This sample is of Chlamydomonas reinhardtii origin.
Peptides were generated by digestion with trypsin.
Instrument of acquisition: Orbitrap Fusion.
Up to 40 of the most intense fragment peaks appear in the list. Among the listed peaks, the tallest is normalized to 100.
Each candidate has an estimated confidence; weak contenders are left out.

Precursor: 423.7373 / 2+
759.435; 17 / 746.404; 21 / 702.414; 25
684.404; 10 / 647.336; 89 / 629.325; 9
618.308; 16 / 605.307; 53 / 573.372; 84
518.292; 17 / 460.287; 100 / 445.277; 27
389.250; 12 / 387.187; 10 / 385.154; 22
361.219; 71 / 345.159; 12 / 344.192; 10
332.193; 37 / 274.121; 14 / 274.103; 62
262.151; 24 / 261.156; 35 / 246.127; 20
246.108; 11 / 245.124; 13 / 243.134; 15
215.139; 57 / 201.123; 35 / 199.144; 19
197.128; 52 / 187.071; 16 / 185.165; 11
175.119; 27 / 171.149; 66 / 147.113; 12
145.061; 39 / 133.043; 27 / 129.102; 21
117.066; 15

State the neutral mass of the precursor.
The m/z less the proton mass (1.00728), all multiplied by 2, is 845.460 Da.

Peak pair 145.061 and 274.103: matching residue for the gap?
Taking the difference yields 129.042, in agreement with glutamate (E), residue mass 129.043.

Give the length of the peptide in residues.
8 amino acid residues.

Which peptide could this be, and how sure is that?
* SGELVVSR, 99%

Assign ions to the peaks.
* 117.066 = a2
* 145.061 = b2
* 171.149 = int(VV-CO)
* 175.119 = y1
* 187.071 = int(GE)
* 199.144 = int(VV)
* 215.139 = int(EL-CO)
* 243.134 = int(EL)
* 245.124 = y2-NH3
* 246.108 = a3
* 262.151 = y2
* 274.103 = b3
* 344.192 = y3-NH3
* 361.219 = y3
* 387.187 = b4
* 460.287 = y4
* 573.372 = y5
* 684.404 = y6-H2O
* 702.414 = y6
* 759.435 = y7